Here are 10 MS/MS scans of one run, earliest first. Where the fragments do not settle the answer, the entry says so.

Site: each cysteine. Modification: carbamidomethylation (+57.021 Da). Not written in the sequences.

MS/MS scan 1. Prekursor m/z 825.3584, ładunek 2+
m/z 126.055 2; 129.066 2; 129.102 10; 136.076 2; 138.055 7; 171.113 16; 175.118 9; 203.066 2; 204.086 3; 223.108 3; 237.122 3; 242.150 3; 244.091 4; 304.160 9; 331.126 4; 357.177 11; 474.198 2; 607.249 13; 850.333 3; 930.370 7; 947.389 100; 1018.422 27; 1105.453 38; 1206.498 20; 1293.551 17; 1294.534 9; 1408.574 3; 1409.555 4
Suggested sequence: IGADSTSAPNECE[Methyl]ER, probability 80%; alternatively IGADSTSAPNECEE[Methyl]R, probability 5%
Assignments (top candidate):
129.066,internal GA
171.113,b2
175.118,y1
203.066,internal DS
242.150,b3
244.091,internal NE
304.160,y2
331.126,internal GADS
357.177,b4
474.198,y7++
607.249,y4
850.333,y6
930.370,y7-NH3
947.389,y7
1018.422,y8
1105.453,y9
1206.498,y10
1293.551,y11
1408.574,y12

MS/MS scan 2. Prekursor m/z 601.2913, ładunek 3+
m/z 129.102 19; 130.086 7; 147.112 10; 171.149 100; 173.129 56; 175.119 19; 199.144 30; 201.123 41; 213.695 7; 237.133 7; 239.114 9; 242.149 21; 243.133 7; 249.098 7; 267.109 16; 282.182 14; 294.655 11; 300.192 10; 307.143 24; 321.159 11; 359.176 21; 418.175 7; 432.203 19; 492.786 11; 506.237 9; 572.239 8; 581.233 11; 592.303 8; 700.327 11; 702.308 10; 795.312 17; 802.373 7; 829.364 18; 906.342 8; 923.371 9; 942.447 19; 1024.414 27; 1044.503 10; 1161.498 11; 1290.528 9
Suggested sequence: not identified

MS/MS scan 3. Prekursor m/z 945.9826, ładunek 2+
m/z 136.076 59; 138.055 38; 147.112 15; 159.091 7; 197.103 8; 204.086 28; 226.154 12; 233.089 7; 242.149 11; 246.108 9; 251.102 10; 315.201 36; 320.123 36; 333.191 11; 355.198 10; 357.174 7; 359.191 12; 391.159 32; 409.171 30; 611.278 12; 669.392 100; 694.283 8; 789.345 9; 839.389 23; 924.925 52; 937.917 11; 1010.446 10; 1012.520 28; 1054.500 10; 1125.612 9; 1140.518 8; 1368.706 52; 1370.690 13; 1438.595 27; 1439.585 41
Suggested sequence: YSSAIGDAIVEDPKEPAK isolated at M+1, probability 90%
PTMs: none | Chemical formula: C83H132N20O30 | Backbone bonds with an ion: 8 of 17
Assignments:
136.076,Imm-Y
147.112,y1
226.154,internal PK
233.089,b2-H2O
242.149,internal AIG
246.108,internal SSA
251.102,b2
315.201,y3
320.123,b3-H2O
355.198,internal PKE
357.174,internal AIGD
359.191,internal SSAI
391.159,b4-H2O
409.171,b4
669.392,y6
1012.520,y9
1125.612,y10
1368.706,y13

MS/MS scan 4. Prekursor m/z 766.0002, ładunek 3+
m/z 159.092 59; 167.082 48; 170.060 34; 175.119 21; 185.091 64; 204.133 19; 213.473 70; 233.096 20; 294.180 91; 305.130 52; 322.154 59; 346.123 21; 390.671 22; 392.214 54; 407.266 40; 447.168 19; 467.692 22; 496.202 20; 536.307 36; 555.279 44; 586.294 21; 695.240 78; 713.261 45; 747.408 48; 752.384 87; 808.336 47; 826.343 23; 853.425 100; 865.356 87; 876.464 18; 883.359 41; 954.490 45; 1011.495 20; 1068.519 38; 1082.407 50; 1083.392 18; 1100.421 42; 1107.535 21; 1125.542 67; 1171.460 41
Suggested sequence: EMEAHDLGCGAGGGTTSEEIFK, probability 75%
Assignments:
204.133,y3++
233.096,a2
294.180,y2
346.123,internal SEE
407.266,y3
536.307,y4
695.240,b6-H2O
713.261,b6
752.384,y6
808.336,b7-H2O
826.343,b7
853.425,y7
865.356,b8-H2O
883.359,b8
954.490,y8
1011.495,y9
1068.519,y10
1082.407,b10-H2O
1100.421,b10
1107.535,y11-H2O
1125.542,y11
1171.460,b11

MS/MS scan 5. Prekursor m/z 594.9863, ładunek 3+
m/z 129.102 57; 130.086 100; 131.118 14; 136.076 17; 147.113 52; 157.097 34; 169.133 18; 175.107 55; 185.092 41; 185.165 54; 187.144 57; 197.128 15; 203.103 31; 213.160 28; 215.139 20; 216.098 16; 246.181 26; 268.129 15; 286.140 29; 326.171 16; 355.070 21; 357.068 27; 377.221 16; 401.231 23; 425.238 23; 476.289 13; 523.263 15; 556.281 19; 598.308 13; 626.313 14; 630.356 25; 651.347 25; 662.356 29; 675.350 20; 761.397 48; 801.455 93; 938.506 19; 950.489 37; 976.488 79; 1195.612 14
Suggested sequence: TTTIK[Carbamyl]DAAHPVEVMVK, probability 80%
Assignments:
129.102,y1-H2O
130.086,y1-NH3
147.113,y1
169.133,internal PV-CO
175.107,a2
185.092,b2-H2O
187.144,internal TI-CO
197.128,internal PV
203.103,b2
215.139,internal TI
246.181,y2
286.140,b3-H2O
326.171,internal PVE
377.221,y3
401.231,y7++
425.238,internal PVEV
476.289,y4
556.281,internal PVEVM
598.308,y11++
675.350,y12-NH3++
801.455,y7
938.506,y8
1195.612,y11

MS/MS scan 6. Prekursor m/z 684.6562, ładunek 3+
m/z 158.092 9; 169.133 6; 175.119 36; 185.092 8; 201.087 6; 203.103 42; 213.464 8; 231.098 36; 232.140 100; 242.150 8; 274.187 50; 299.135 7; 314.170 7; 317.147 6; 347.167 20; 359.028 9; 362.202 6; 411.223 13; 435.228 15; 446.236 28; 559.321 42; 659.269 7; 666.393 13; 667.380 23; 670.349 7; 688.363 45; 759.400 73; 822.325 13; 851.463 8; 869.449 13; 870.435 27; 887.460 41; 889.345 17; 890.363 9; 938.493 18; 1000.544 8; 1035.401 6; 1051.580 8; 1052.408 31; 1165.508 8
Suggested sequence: TEADNKDDYIQAELVDGR, probability 75%
Assignments:
158.092,y1-NH3
175.119,y1
201.087,internal EA
203.103,a2
231.098,b2
232.140,y2
242.150,internal IQ
314.170,internal AEL
347.167,y3
435.228,y8-H2O++
446.236,y4
559.321,y5
670.349,y6-H2O
688.363,y6
759.400,y7
869.449,y8-H2O
870.435,y8-NH3
887.460,y8
1000.544,y9
1052.408,b9
1165.508,b10

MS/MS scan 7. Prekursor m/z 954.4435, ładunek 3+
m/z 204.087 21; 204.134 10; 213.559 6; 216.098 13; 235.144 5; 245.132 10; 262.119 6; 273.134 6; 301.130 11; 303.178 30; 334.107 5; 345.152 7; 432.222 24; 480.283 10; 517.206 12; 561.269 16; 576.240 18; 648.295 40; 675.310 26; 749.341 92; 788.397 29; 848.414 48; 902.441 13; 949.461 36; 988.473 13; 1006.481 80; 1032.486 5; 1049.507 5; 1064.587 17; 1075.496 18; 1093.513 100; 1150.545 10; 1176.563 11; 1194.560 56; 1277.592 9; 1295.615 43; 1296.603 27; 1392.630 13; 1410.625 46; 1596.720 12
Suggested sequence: MSDKKALNFTNWDN[Deamidated]TSGTVTSEEGAR isolated at M+1, probability 30%; alternatively MSDKKALNFTN[Deamidated]WDNTSGTVTSEEGAR isolated at M+1, probability 25%; alternatively MSDKKALN[Deamidated]FTNWDNTSGTVTSEEGAR isolated at M+1, probability 20%; alternatively MSDKKALNFTNWDNTSGTVTSEEGAR isolated at M+2, probability 10%
Assignments (top candidate):
216.098,internal TN
262.119,internal NF
273.134,internal NW-CO
301.130,internal NW
303.178,y3
334.107,b3
432.222,y4
517.206,internal TNWD
561.269,y5
648.295,y6
749.341,y7
848.414,y8
949.461,y9
988.473,y10-H2O
1006.481,y10
1075.496,y11-H2O
1093.513,y11
1194.560,y12

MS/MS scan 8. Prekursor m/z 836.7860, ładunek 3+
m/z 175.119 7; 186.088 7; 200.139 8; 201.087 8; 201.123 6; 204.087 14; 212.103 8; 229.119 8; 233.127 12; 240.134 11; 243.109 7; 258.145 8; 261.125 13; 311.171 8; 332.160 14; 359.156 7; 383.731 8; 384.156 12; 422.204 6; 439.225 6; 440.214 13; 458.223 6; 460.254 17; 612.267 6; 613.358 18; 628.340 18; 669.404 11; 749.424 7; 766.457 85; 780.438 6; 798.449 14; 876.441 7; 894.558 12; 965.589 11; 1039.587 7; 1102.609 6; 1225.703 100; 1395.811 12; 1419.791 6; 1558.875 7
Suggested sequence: VGTAEVDIYYGIPYAKPPLGNLR isolated at M+2, probability 90%
PTMs: none | Chemical formula: C117H180N28O33 | Backbone bonds with an ion: 10 of 22
Assignments:
175.119,y1
200.139,internal AK
201.087,internal AE
201.123,internal EV-CO
229.119,internal EV
233.127,internal PY-CO
240.134,b3-H2O
258.145,b3
261.125,internal PY
311.171,b4-H2O
332.160,internal PYA
359.156,internal GTAE
383.731,y7++
384.156,internal YYG
440.214,b5-H2O
458.223,b5
460.254,internal PYAK
613.358,y11++
669.404,y6
749.424,y7-NH3
766.457,y7
894.558,y8
965.589,y9
1225.703,y11
1395.811,y13
1558.875,y14

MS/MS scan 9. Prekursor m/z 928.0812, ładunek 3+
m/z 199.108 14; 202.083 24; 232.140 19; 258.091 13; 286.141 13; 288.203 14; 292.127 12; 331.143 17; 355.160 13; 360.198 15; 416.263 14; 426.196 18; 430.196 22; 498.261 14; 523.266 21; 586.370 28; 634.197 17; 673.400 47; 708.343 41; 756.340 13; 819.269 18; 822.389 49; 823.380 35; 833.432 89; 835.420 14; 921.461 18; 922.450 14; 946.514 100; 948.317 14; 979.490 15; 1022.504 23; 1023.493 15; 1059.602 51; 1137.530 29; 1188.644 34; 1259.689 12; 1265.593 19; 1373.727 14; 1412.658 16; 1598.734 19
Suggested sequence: DGICVASAPCTCDN[Deamidated]AEILCSGLQLR isolated at M+1, probability 60%; alternatively DGICVASAPCTCDNAEILCSGLQLR isolated at M+2, probability 30%
Assignments (top candidate):
258.091,internal PC
286.141,b3
288.203,y2
331.143,internal GIC
416.263,y3
586.370,y5
634.197,internal PCTCD
673.400,y6
756.340,b8-H2O
833.432,y7
946.514,y8
1059.602,y9
1188.644,y10
1259.689,y11

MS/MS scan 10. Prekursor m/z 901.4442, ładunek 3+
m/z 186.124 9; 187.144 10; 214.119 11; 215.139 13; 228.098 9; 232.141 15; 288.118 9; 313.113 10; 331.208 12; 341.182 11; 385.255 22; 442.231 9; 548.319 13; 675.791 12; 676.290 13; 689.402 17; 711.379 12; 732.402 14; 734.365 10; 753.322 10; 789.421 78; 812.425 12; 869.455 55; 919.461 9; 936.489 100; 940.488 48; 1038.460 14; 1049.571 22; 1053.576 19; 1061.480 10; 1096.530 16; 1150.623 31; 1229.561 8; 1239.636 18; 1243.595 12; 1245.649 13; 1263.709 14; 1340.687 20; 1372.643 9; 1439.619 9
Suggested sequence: MEK[Carbamyl]LGCEGLSTLTGELAGTYYPLR, probability 35%
Assignments:
288.118,internal TGE
385.255,y3
548.319,y4
711.379,y5
812.425,y6
869.455,y7
940.488,y8
1053.576,y9
1061.480,b9
1239.636,y11
1340.687,y12

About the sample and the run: Sampled organism(s): Dreissena polymorpha. The study looks for immune proteins of the zebra mussel Dreissena polymorpha by exposing pooled hemolymph ex vivo for 4 h to the protozoan Cryptosporidium parvum or to RNA poly I:C (a virus mimic), against unexposed controls. Hemocytes and plasma were analysed separately by label-free shotgun proteomics, with five replicates per condition and compartment. Proteins were proteolysed with trypsin. The instrument in this experiment was Q Exactive HF.